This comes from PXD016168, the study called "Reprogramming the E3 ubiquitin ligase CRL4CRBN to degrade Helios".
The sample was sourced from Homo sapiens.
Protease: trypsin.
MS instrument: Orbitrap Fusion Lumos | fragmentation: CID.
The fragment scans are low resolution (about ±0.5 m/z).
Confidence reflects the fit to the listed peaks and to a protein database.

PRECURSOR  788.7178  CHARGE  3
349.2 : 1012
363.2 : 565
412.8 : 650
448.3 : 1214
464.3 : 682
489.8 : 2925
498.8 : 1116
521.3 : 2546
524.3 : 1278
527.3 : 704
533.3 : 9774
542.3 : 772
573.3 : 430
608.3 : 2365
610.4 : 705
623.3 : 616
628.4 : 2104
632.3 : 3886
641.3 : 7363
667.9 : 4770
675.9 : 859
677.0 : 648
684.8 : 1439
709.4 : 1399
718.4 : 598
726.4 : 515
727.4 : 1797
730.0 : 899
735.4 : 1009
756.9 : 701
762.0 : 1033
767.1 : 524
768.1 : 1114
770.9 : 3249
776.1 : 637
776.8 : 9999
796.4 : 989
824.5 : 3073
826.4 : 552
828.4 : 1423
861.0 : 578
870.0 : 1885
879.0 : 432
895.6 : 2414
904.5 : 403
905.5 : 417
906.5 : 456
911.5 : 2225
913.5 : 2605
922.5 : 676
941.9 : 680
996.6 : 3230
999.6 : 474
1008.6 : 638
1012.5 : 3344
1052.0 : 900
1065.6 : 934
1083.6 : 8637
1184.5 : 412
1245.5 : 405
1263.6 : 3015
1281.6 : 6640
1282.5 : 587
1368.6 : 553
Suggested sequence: [+229.1629]-PAETPVATSPTATDSTSGDSSR
Estimated probability: 0.99
Precursor error: +1.0 ppm
Bonds covered: 16 of 21
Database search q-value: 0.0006
Protein match: UV excision repair protein RAD23 homolog B (RAD23B, P54727)
Position in protein: 152-173
Protein's organism: Homo sapiens
Fragment ions:
349.2 y3+
448.3 b7++
464.3 y4+
498.8 b8++
521.3 y5+
527.3 b3+
608.3 y6+
610.4 b4-H2O+
628.4 b4+
632.3 b11-H2O++ or y13-H2O++
641.3 y13++ or b11++
667.9 b12-H2O++
675.9 y14-H2O++
684.8 y14++
709.4 y7+
718.4 b13-H2O++
726.4 y15-H2O++
727.4 b13++
735.4 y15++
762.0 y16-H2O++
770.9 y16++
776.1 b14-H2O++
796.4 y8+
824.5 b6+
828.4 b15++
870.0 b16-H2O++
879.0 b16++
895.6 b7+
911.5 y9+
913.5 b17-H2O++
922.5 b17++
996.6 b8+
999.6 b19-H2O++
1008.6 b19++
1012.5 y10+
1052.0 b20++
1065.6 b9-H2O+ or y11-H2O+
1083.6 b9+
1184.5 y12+
1281.6 y13+
1282.5 y13+ 13C
1368.6 y14+